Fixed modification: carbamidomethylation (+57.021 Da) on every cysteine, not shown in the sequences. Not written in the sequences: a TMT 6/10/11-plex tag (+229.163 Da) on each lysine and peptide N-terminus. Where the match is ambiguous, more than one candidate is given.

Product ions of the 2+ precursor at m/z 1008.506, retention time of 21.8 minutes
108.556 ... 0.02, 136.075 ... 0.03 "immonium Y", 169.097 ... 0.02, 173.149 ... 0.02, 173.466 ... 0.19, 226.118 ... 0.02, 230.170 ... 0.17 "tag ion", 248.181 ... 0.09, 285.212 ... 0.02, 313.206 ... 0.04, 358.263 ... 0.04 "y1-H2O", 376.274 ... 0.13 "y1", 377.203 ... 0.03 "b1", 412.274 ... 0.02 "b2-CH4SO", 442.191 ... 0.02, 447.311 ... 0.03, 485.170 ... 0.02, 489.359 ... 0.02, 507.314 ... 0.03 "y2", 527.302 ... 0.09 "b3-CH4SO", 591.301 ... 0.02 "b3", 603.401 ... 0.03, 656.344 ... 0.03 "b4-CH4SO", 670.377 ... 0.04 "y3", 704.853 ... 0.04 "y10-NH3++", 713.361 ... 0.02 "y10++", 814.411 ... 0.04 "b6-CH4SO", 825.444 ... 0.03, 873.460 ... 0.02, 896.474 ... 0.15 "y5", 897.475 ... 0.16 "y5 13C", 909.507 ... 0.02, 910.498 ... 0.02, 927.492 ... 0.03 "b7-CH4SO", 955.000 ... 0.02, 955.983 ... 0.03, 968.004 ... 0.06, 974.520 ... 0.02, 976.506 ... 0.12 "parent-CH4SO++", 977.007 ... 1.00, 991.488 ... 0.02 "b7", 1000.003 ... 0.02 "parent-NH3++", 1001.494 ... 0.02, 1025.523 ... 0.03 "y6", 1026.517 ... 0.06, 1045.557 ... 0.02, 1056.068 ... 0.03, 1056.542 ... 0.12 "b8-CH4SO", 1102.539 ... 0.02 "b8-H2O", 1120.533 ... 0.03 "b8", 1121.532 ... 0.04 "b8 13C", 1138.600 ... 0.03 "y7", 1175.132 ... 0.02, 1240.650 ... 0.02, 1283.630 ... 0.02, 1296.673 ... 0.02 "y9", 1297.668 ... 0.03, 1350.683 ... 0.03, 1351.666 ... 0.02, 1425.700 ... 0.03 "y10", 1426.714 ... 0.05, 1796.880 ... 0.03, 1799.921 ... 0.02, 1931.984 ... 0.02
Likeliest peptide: M[+15.9949]VDEGTLEPEYMK (prob. 0.99)
Elemental formula: C82[13C]8H144N16[15N]2O29S2
Monoisotopic mass: 2014.9997 Da
Cleavages seen: 9 of 12
Protein's organism: Chaetomium thermophilum
Residues the ladder does not order: V2-D3, G5-T6, P9-E10

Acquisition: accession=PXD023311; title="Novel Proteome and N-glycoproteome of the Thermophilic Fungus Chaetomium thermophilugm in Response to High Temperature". Species sampled: Thermochaetoides thermophila. Experimental condition: strain: CGMCC 3.17990; material: mycelium; medium: CCM medium; time: 3 days growth; temperature: 30, 50 and 55 °C mixed in one TMT set; fraction: 4. Digested with trypsin. Precursors were fragmented using HCD; instrument: Q Exactive Plus.